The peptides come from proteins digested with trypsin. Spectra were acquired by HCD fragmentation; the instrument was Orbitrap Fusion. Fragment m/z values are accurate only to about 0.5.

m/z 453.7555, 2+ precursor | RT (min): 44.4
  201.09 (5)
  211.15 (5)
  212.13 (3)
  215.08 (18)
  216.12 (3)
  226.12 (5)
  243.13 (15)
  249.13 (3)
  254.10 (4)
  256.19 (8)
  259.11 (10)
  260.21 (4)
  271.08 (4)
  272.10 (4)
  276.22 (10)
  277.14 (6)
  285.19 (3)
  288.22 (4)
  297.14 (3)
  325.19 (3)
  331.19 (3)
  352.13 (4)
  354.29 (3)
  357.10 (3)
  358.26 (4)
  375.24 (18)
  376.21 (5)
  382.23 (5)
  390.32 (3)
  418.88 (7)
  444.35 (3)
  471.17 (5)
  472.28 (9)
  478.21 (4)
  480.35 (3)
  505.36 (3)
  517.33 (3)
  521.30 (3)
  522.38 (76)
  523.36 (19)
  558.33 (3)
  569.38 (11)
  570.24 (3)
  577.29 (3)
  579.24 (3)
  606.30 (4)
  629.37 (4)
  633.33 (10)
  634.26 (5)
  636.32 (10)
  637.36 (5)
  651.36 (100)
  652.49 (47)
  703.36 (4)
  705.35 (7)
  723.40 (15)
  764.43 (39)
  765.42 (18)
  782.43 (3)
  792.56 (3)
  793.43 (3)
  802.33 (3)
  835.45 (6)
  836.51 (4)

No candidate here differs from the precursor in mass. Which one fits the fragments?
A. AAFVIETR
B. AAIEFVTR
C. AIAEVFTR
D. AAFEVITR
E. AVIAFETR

Answer B: AAIEFVTR. Compare the matched b and y ions: 4 for A, 8 for B, 5 for C, 5 for D and 2 for E.

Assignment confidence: confident, 99%
Peak assignments: 651.36 y5, 522.38 y4, 652.49 y5+i, 764.43 y6, 523.36 y4+i, 375.24 y3, 765.42 y6+i, 259.11 y2-NH3, 633.33 y5-H2O, 276.22 y2, 256.19 b3, 835.45 y7, 376.21 y3+i, 358.26 y3-NH3, 836.51 y7+i